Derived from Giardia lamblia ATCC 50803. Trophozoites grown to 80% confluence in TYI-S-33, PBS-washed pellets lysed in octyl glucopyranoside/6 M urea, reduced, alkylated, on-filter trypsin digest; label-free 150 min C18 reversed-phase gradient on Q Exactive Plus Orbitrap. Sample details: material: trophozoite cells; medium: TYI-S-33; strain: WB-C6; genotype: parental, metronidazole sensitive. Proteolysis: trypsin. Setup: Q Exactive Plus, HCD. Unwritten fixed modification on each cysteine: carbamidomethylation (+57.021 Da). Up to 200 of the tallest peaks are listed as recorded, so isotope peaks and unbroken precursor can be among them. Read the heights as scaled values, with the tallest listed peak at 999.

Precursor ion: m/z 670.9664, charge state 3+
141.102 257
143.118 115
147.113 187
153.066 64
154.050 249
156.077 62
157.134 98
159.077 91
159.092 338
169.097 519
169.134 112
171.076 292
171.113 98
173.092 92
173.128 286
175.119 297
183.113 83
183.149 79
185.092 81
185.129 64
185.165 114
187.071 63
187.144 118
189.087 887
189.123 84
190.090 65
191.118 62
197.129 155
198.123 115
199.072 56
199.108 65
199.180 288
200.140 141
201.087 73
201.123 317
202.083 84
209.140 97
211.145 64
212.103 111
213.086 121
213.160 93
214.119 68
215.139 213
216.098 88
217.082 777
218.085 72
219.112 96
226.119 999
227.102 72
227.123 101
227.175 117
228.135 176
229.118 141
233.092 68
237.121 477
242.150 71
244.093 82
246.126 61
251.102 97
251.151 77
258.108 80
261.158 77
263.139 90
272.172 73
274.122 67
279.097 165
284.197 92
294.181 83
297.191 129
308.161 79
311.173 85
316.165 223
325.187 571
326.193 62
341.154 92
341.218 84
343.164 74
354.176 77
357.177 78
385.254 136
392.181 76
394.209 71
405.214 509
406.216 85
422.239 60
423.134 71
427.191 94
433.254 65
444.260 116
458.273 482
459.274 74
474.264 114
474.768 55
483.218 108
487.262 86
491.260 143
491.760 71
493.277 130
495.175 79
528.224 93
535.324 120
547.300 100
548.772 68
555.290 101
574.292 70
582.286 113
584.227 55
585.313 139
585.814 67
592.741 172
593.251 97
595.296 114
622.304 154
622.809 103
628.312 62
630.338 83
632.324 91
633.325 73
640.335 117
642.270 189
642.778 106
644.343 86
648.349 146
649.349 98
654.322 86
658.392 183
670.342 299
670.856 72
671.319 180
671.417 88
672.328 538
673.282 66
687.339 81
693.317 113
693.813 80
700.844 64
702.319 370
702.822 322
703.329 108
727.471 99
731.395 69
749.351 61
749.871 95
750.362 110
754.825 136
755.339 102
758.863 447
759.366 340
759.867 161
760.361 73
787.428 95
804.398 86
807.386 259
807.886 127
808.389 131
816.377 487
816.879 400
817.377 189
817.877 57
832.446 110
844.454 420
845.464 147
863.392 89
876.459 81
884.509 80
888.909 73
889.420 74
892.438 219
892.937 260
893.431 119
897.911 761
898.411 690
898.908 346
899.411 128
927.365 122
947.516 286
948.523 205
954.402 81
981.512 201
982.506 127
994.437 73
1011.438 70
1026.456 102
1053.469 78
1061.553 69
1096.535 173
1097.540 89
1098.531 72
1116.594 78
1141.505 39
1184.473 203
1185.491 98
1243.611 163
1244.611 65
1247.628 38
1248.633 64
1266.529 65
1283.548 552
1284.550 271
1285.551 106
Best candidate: SEYDLCFDHGESLPSVR 0.99
Calculated monoisotopic mass: 2009.8789 Da
Explained intensity: 32%
Backbone bonds with an ion: 12 of 16
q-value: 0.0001
Protein: Uncharacterized protein (GL50803_005186, A8B594)
Protein positions: 755-771
Taxon: Giardia intestinalis
Order not shown by the fragments: S1-E2, S12-L13, P14-V16
What each peak is: 175.12 [y1]; 189.09 [a2]; 190.09 [a2 iso1]; 199.07 [b2-H2O]; 217.08 [b2]; 218.09 [b2 iso1]; 392.18 [int. YDL]; 423.13 [int. CFD]; 458.27 [y4]; 459.27 [y4 iso1]; 491.26 [y9^2]; 491.76 [y9^2 iso1]; 495.18 [b4]; 548.77 [y10^2]; 584.23 [b9^2]; 622.30 [y11^2]; 622.81 [y11^2 iso1]; 658.39 [y6]; 693.32 [y12-H2O^2]; 693.81 [y12-H2O^2 iso1]; 702.32 [y12^2]; 702.82 [y12^2 iso1]; 703.33 [y12^2 iso2]; 758.86 [y13^2]; 759.37 [y13^2 iso1]; 759.87 [y13^2 iso2]; 787.43 [y7]; 816.38 [y14^2]; 816.88 [y14^2 iso1]; 817.38 [y14^2 iso2]; 817.88 [y14^2 iso3]; 844.45 [y8]; 845.46 [y8 iso1]; 888.91 [y15-H2O^2]; 897.91 [y15^2]; 898.41 [y15^2 iso1]; 898.91 [y15^2 iso2]; 899.41 [y15^2 iso3]; 981.51 [y9]; 1096.54 [y10]; 1097.54 [y10 iso1]; 1243.61 [y11]; 1244.61 [y11 iso1]